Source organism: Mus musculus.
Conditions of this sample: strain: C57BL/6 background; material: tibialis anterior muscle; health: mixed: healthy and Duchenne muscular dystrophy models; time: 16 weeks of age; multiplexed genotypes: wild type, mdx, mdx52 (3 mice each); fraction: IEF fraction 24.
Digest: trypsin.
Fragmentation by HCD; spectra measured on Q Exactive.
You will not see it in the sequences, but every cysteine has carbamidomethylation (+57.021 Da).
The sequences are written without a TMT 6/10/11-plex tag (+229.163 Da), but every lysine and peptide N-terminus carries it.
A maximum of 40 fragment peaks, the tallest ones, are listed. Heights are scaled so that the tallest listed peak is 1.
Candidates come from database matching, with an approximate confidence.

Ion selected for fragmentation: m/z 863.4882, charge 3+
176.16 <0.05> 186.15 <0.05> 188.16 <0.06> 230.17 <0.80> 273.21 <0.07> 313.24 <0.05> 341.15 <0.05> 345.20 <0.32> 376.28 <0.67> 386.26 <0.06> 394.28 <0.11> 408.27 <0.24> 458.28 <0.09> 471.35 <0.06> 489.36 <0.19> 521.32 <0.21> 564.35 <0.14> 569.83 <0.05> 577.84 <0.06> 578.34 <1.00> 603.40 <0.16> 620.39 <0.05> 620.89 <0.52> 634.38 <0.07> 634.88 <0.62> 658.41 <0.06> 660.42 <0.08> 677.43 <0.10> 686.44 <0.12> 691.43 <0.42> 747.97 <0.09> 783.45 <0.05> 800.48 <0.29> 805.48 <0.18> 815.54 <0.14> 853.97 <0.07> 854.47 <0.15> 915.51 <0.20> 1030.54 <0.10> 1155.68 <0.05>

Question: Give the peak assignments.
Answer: b6^2+ (578.34); tag ion (230.17); y1 (376.28); b7^2+ (634.88); b8^2+ (691.43); b1 (345.20); y5-CH4SO (800.48); b3^2+ (408.27); b5^2+ (521.32); y6-CH4SO (915.51); y2 (489.36); b10^2+ (805.48); y3 (603.40); b3 (815.54); y4-CH4SO (686.44); y7-CH4SO (1030.54); b2 (458.28); b9^2+ (747.97); y2-H2O (471.35); b6 (1155.68); int(PEN) (341.15); b6-NH3^2+ (569.83)

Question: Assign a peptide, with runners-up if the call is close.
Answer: DLKPENILLDDNM(ox)NIK
Reliability: 99%